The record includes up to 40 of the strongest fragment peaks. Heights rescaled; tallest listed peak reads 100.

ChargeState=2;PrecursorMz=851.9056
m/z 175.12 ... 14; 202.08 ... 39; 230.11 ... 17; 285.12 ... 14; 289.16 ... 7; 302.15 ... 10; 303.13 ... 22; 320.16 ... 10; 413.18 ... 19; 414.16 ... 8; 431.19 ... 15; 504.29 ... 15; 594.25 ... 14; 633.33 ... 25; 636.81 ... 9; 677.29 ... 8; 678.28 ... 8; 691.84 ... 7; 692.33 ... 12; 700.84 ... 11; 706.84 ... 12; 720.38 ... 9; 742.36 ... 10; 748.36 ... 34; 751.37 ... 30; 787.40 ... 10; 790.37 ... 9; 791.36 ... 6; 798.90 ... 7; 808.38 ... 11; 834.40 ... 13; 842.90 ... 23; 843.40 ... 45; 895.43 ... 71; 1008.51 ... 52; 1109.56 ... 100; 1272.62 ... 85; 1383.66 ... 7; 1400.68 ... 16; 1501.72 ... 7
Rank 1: SNTQYTLFDESKNR, strong / SNTQYTIFDESKNR, very weak
Mass alone cannot separate the I and L versions.
Modifications: none; Share of listed intensity explained: 91%; Bonds covered: 11 of 13; Residues whose order the peaks leave open: S1-N2, S11-K12
Assignments (first sequence): 175.12 y1, 289.16 y2, 504.29 y4, 633.33 y5, 748.36 y6, 895.43 y7, 1008.51 y8, 1109.56 y9, 1272.62 y10, 636.81 y10++, 1400.68 y11, 700.84 y11++, 1501.72 y12, 751.37 y12++, 202.08 b2, 303.13 b3, 431.19 b4, 594.25 b5, 808.38 b7, 1383.66 y11-NH3, 691.84 y11-H2O++, 692.33 y11-NH3++, 742.36 y12-H2O++, 285.12 b3-H2O, 413.18 b4-H2O, 414.16 b4-NH3, 677.29 b6-H2O, 678.28 b6-NH3, 790.37 b7-H2O, 842.90 precursor-H2O++, 230.11 internal-TQ, 843.40 precursor-H2O++ iso1

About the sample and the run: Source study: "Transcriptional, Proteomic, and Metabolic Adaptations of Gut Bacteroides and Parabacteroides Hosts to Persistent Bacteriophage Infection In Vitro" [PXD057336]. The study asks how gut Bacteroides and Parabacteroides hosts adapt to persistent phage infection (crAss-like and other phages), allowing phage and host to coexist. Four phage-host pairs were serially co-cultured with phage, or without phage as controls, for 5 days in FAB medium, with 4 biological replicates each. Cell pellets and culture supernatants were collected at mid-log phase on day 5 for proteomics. Enzyme: trypsin. Acquired on Orbitrap Exploris 480 with HCD.